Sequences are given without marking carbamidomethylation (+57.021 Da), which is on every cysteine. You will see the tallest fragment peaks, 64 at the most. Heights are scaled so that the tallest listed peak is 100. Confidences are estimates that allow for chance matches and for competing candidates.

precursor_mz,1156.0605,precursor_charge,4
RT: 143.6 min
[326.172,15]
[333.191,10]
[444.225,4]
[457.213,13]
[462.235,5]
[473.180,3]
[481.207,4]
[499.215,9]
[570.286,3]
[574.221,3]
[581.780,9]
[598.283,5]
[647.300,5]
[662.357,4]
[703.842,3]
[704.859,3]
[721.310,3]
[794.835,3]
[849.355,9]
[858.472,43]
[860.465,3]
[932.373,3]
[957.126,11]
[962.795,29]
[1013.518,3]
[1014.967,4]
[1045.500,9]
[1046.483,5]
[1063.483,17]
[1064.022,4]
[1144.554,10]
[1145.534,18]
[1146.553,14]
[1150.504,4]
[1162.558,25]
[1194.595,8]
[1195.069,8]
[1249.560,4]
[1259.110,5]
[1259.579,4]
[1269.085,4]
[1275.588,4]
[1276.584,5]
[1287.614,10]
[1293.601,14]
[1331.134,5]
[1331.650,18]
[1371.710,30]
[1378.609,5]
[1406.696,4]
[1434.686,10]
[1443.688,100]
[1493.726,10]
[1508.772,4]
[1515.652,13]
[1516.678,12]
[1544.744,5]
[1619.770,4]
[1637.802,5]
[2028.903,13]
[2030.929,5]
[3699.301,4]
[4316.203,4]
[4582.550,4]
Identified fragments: 333.191 is y2 | 462.235 is y3 | 662.357 is y5 | 858.472 is y7 | 1371.710 is y12 | 1508.772 is y13 | 1637.802 is y14 | 1194.595 is y20 2+ | 1259.110 is y21 2+ | 1287.614 is y22 2+ | 1331.134 is y23 2+ | 1443.688 is y25 2+ | 962.795 is y25 3+ | 473.180 is b4 | 574.221 is b5 | 849.355 is b7 | 1063.483 is b9 | 1162.558 is b10 | 1293.601 is b11 | 1406.696 is b12 | 2030.929 is b36 2+ | 444.225 is y3-H2O | 1434.686 is y25-H2O 2+ | 932.373 is b8-H2O | 1144.554 is b10-H2O | 1145.534 is b10-NH3 | 1275.588 is b11-H2O | 1276.584 is b11-NH3 | 1619.770 is b14-NH3 | 499.215 is int PQSGE | 598.283 is int PQSGEV
Peptide call: NGDWTFQTLVMLETVPQSGEVYTCQVEHPSLTDPVTVEWK, probability 0.99
Modified residues: only the fixed ones | Molecular formula: C206H310N50O67S2 | Calculated monoisotopic mass: 4620.1829 Da | Precursor mass error: +6.5 ppm | Neutral mass: 4620.213 Da

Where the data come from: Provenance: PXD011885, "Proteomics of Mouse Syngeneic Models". Sample organism: Mus musculus. The sample: strain: A20; tumor type: B cell lymphoma; extract: membrane-enriched fraction. The enzyme used for digestion was trypsin. Acquired on Q Exactive with HCD.